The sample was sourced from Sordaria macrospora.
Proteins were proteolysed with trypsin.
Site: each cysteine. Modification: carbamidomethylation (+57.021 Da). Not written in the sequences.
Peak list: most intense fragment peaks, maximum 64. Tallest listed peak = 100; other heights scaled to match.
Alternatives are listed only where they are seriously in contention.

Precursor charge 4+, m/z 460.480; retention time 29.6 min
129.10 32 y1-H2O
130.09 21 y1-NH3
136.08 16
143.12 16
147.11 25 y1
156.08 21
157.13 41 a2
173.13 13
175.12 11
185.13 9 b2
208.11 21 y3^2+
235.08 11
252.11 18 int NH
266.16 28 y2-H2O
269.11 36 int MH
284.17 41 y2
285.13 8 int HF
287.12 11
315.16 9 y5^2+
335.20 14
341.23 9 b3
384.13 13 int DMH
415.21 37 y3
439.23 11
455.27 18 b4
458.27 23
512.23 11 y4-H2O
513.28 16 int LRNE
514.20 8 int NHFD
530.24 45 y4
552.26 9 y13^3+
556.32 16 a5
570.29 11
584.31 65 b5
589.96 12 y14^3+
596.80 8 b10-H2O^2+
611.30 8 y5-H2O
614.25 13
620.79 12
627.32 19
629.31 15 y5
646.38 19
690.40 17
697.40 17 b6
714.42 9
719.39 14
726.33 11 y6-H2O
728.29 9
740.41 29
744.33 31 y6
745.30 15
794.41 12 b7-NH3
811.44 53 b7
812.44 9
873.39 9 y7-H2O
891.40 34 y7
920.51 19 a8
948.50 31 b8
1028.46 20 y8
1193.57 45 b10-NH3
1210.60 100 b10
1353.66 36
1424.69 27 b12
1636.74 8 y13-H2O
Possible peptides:
- ALRNELNHFDVDMHK, 0.99
Formula: C79H123N25O24S
Explained intensity: 74%
Backbone bonds with an ion: 14 of 14
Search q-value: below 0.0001
Residues the ladder does not order: none